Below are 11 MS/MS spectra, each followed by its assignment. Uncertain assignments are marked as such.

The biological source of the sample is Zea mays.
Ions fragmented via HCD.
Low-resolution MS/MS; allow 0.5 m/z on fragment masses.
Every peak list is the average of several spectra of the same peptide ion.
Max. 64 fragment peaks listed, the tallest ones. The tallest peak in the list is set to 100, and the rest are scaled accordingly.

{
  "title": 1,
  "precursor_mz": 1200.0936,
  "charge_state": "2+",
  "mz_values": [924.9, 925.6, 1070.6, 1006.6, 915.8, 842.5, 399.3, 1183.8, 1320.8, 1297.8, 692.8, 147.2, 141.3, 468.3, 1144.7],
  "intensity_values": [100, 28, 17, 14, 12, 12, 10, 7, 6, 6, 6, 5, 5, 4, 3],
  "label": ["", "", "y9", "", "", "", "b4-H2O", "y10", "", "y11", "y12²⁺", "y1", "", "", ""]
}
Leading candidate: TVTDAPPFDASNITSLQLM(ox)FSK
Match probability: 60%

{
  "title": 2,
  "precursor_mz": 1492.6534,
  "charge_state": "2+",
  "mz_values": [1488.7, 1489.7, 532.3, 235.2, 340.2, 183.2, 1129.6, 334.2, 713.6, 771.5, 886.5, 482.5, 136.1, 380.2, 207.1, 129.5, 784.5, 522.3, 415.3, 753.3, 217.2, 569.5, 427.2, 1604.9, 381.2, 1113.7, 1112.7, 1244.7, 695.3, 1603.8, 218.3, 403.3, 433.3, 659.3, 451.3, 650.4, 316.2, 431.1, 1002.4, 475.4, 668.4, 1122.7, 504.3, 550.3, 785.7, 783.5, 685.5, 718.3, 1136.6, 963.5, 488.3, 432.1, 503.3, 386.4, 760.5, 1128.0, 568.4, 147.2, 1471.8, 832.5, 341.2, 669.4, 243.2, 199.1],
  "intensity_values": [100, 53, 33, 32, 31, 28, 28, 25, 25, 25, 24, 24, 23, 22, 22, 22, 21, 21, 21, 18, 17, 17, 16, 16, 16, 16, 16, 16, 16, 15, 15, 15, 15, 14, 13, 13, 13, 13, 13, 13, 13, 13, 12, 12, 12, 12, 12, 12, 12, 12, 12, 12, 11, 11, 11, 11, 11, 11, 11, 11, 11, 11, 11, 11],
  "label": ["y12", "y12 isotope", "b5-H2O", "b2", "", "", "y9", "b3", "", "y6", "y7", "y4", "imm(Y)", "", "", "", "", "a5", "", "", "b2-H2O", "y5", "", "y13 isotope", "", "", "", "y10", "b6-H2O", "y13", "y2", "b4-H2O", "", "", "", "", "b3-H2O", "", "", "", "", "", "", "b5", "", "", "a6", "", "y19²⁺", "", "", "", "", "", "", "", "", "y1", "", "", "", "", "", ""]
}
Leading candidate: SFVSEYPIESIEDPFDQDDW(ox)STYAK
Match probability: 99%
Calculated mass: 2983.2923 Da; Backbone bonds with an ion: 14 of 24; Species: Zea mays

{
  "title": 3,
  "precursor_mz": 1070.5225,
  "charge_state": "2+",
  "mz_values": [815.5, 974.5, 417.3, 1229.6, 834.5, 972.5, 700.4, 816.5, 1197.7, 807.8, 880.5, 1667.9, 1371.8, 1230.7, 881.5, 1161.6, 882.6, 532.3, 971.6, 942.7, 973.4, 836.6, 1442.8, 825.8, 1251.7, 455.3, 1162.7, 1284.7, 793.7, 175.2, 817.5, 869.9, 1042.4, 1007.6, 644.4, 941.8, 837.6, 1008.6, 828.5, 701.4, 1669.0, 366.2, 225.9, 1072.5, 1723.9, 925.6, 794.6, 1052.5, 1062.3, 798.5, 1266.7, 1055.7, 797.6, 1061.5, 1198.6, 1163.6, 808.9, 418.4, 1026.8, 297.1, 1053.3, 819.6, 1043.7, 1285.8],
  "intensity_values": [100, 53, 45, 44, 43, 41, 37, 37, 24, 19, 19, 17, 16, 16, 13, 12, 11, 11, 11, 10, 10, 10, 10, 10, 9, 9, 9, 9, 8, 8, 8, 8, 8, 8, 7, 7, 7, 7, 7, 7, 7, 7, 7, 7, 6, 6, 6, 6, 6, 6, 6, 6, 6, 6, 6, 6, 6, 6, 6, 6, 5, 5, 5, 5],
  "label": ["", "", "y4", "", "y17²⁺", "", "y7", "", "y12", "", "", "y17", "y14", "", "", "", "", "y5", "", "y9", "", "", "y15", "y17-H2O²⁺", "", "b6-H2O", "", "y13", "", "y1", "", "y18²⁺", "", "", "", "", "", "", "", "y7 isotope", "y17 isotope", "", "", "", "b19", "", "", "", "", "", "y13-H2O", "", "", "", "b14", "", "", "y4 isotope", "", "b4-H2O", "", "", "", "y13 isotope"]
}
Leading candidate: SGLGSAPQASSPSANKPAN(deam)GQGR
Match probability: 98%
Calculated mass: 2139.0305 Da; Backbone bonds with an ion: 11 of 22

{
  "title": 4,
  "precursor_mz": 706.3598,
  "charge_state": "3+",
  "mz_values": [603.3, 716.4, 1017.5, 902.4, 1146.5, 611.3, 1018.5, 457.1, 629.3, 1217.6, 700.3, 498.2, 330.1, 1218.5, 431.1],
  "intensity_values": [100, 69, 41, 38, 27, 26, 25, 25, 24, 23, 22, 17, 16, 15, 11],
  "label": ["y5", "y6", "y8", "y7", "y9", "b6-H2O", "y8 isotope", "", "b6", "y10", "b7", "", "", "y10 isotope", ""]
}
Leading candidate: TVLDTVAEAAEDWILDDIK
Match probability: 90%
Calculated mass: 2116.0576 Da; Backbone bonds with an ion: 8 of 18

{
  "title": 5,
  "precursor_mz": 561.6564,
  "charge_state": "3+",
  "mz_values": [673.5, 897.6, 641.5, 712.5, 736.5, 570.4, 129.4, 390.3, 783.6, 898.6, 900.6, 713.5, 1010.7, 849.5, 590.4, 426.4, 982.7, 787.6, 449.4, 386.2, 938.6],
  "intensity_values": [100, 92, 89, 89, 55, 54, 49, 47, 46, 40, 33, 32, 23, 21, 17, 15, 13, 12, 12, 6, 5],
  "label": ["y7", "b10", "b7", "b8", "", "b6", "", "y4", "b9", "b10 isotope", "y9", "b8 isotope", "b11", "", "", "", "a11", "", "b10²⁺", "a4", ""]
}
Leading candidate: RGISVGAAANLLVAGGEK
Match probability: 90%
Calculated mass: 1681.9475 Da; Backbone bonds with an ion: 7 of 17

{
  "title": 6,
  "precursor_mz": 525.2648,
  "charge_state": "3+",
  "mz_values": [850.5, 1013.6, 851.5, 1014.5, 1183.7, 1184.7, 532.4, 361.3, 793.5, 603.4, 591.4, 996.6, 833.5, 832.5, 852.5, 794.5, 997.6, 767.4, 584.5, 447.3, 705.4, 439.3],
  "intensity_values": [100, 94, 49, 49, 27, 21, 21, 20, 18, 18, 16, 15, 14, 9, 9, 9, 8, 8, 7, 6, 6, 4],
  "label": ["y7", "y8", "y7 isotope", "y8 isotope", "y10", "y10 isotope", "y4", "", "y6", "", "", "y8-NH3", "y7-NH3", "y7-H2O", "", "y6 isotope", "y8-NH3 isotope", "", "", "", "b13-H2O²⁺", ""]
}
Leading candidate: TAAFGLYGFNHFTK
Match probability: 90%
Calculated mass: 1572.7725 Da; Backbone bonds with an ion: 5 of 13

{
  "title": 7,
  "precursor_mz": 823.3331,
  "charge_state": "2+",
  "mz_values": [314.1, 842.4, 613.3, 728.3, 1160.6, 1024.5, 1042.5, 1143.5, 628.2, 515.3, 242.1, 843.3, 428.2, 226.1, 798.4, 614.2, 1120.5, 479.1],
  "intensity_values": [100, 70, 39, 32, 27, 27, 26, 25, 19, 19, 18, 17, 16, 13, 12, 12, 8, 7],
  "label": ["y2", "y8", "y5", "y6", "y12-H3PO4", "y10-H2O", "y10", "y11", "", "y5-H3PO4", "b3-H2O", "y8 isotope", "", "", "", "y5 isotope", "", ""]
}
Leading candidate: SATGADTEAGGDVAEKS(ph)
Match probability: 90%
Calculated mass: 1644.6516 Da; Backbone bonds with an ion: 6 of 16

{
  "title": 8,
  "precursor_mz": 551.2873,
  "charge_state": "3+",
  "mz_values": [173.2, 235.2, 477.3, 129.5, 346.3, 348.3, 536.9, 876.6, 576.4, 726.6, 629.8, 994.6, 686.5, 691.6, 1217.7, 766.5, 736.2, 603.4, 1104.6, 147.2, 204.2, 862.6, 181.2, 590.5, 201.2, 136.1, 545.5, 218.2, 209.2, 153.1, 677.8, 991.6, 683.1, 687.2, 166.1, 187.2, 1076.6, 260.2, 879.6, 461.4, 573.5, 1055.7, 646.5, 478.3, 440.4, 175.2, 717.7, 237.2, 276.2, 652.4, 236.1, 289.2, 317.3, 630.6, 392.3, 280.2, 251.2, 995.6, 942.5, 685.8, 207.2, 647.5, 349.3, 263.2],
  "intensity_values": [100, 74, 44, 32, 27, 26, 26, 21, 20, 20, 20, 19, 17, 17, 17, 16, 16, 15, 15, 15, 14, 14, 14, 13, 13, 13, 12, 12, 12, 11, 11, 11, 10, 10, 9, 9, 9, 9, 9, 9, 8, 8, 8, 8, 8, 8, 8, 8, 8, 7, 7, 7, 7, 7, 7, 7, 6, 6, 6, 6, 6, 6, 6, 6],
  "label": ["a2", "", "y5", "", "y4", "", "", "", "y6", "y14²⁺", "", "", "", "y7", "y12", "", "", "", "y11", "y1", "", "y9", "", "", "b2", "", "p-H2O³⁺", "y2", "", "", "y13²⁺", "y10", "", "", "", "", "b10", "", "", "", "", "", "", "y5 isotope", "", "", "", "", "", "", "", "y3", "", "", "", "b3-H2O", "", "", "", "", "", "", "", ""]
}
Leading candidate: SIPHLLEGNDVMGAAK
Match probability: 99%
Calculated mass: 1650.8399 Da; Backbone bonds with an ion: 13 of 15

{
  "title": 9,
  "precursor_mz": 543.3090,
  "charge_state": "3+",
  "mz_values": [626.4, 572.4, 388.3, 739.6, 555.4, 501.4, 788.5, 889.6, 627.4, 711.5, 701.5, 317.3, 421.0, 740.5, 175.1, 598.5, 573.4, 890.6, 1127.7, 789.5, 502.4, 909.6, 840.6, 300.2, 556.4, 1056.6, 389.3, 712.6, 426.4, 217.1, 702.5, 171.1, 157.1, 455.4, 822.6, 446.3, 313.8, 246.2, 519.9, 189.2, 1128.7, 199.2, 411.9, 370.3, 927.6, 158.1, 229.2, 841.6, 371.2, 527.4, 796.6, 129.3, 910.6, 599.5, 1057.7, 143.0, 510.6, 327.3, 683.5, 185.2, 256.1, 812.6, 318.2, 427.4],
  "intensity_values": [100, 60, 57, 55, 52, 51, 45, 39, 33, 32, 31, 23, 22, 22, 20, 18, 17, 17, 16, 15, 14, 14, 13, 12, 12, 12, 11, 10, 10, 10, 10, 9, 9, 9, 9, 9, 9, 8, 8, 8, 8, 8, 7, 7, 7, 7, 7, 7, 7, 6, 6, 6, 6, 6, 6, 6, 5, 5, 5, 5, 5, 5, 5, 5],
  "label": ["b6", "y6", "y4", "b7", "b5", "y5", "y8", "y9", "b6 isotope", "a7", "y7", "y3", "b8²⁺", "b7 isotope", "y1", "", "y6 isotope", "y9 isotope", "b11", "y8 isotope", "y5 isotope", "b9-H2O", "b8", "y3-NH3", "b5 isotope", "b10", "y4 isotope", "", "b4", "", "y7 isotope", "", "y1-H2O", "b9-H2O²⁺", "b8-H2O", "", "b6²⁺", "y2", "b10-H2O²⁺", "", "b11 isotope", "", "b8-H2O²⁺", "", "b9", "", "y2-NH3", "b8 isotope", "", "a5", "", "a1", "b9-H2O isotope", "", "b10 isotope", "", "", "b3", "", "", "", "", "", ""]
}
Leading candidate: RGLVEAITSEALAAAR
Match probability: 99%
Calculated mass: 1626.9053 Da; Backbone bonds with an ion: 13 of 15

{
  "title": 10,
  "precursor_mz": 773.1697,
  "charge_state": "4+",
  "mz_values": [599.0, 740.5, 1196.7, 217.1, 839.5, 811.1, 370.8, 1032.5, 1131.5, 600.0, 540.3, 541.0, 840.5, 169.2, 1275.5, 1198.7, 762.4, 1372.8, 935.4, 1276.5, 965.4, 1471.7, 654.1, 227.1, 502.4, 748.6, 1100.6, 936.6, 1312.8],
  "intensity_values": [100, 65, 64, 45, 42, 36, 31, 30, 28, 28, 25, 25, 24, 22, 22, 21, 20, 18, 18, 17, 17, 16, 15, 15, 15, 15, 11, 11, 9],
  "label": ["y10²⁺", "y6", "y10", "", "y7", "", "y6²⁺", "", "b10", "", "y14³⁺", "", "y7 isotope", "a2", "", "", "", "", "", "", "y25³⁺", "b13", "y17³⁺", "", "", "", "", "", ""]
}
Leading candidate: VPFSSFRPVNPQDPPLDPFLVHTLTIR
Match probability: 90%
Calculated mass: 3088.6498 Da; Backbone bonds with an ion: 6 of 26

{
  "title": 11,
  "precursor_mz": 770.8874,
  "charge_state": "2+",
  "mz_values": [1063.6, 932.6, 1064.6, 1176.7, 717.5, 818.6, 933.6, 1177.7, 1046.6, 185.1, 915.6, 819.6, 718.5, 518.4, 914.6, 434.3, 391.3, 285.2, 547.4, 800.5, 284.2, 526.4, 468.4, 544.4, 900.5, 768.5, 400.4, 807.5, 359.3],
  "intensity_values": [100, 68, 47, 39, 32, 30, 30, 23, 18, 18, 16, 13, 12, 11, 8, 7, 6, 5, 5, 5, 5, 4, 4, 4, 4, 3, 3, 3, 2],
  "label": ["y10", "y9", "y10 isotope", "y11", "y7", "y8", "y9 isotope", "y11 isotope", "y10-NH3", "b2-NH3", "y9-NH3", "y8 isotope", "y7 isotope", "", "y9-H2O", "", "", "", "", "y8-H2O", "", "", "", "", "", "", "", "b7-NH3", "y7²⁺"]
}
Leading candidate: SNYLMNTSIAGLEK
Match probability: 90%
Calculated mass: 1539.7603 Da; Backbone bonds with an ion: 5 of 13